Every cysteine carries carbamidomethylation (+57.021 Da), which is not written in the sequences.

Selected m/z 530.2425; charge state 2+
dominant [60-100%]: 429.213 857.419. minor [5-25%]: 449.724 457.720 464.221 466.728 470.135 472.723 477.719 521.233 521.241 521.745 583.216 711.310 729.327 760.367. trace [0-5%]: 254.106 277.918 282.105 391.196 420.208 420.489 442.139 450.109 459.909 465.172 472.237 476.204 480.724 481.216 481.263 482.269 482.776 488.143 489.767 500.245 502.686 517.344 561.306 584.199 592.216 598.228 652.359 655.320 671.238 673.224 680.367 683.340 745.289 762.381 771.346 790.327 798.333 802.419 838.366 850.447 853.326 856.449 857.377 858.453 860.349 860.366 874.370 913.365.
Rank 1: DSPY(ph)ELKK - 98%
PTMs: phosphorylation on Y4 | Elemental formula: C44H71N10O18P | Calculated monoisotopic mass: 1058.4685 Da | Intensity explained: 56% | Backbone bonds with an ion: 5 of 7 | Source protein: Iroquois-class homeodomain protein IRX-5 (IRX5, P78411) | Protein positions: 471-478 | Species: Homo sapiens | Neutral mass: 1058.470 Da | Order not shown by the fragments: E5-K7
Identified fragments:
282.105,b3-H2O
420.208,y6-H2O 2+
429.213,y6 2+
464.221,y7-NH3 2+
470.135,int PY(ph)E
472.723,y7 2+
517.344,y4
521.233,p-H2O 2+
583.216,int PY(ph)EL
711.310,int PY(ph)ELK
760.367,y5
857.419,y6
913.365,b7

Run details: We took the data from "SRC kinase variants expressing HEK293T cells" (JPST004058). Sample species: Homo sapiens. The sample: strain: HEK293T; material: cell lysate; extract: TiO2 phosphopeptide enrichment. For digestion, trypsin was used.